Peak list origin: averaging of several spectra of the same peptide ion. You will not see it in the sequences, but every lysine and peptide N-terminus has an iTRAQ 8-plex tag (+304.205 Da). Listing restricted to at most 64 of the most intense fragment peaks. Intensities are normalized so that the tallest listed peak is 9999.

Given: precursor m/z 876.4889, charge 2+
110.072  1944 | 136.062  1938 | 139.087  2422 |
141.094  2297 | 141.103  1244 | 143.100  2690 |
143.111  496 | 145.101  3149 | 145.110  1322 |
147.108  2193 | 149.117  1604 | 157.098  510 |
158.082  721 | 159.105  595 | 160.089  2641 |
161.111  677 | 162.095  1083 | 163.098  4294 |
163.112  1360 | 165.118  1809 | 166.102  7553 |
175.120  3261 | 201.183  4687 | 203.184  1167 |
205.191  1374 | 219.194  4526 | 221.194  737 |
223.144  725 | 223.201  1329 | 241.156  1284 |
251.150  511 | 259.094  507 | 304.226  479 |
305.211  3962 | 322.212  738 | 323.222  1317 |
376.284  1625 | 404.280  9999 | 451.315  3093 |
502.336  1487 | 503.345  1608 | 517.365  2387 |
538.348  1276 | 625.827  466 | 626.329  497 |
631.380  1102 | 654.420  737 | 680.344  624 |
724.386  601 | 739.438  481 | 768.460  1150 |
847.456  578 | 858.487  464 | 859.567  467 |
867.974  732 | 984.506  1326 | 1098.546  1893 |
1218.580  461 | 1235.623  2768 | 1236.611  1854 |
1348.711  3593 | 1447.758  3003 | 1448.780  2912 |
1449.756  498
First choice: VLHNHSEELTLR
Estimated confidence: high, 99%
Alternative assignments: none
PTMs: only the fixed ones
Formula: C69[13C]7H126N23[15N]O23
Calculated mass: 1750.9633 Da
Bond coverage: 8 of 11
Protein: DNA polymerase I (polA, P00582)
Position in protein: 551-562
Interpreted peaks: 404.280 -> b1, 305.211 -> intact tag, 1348.711 -> y11, 175.120 -> y1, 1447.758 -> b10-NH3, 1448.780 -> b10-NH3 iso1, 1235.623 -> y10, 517.365 -> b2, 110.072 -> imm. H, 1098.546 -> y9, 1236.611 -> y10 iso1, 376.284 -> a1, 502.336 -> y4, 984.506 -> y8, 768.460 -> b4, 631.380 -> y5, 654.420 -> b3, 867.974 -> parent-NH3++, 724.386 -> b10-NH3++, 847.456 -> y7, 626.329 -> b8++ iso1, 625.827 -> b8++, 1218.580 -> y10-NH3

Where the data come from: Sample from Escherichia coli. The peptide ions were fragmented by HCD.